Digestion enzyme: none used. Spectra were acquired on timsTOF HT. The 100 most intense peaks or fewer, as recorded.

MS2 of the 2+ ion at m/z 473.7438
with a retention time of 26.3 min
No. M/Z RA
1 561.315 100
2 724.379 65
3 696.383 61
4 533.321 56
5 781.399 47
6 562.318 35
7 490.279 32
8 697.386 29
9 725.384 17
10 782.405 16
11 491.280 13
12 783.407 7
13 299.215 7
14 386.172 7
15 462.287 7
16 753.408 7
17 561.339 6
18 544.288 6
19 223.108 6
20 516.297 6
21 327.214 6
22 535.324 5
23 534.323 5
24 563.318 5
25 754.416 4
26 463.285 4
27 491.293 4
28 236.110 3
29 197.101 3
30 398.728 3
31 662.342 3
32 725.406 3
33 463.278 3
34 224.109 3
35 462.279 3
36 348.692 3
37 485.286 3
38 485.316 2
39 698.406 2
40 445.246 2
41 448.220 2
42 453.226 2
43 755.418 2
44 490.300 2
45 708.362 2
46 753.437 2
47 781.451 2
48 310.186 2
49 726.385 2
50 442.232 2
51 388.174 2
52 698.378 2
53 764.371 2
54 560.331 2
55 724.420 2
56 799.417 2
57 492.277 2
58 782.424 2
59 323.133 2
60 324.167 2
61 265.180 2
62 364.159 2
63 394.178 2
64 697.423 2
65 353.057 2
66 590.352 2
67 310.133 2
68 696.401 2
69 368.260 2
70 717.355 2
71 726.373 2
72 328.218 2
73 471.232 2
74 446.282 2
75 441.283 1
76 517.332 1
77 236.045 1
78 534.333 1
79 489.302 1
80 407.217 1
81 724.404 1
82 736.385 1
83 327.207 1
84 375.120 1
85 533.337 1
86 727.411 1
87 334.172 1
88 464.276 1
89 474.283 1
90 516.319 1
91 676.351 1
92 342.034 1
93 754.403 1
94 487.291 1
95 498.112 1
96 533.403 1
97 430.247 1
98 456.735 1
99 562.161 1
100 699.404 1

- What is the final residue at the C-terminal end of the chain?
  It is phenylalanine (F).

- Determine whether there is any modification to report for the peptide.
  No, there is none to report.

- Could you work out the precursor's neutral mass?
  945.473 Da, calculated as (m/z − 1.00728) × 2.

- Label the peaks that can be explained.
  223.108 = y2 +GF, 386.172 = y3 +Y, 327.214 = b3 +RGI, 490.279 = b4 +Y, 561.315 = b5 +A, 724.379 = b6 +Y, 781.399 = b7 +G, 197.101 = b2-NH3, 310.186 = b3-NH3, 544.288 = b5-NH3, 764.371 = b7-NH3, 533.321 = a5, 696.383 = a6, 753.408 = a7, 328.218 = b3 iso1, 491.280 = b4 iso1, 534.323 = a5 iso1, 562.318 = b5 iso1, 563.318 = b5 iso2, 697.386 = a6 iso1, 725.384 = b6 iso1, 726.385 = b6 iso2, 754.416 = a7 iso1, 755.418 = a7 iso2, 782.405 = b7 iso1, 783.407 = b7 iso2

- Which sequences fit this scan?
  RGIYAYGF
P(correct): 99%

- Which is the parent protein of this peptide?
  Eukaryotic initiation factor 4A-I (Eif4a1, P60843), residues 45 to 52; it is shared, with other genes numbering 4.

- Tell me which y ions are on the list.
  y2 and y3.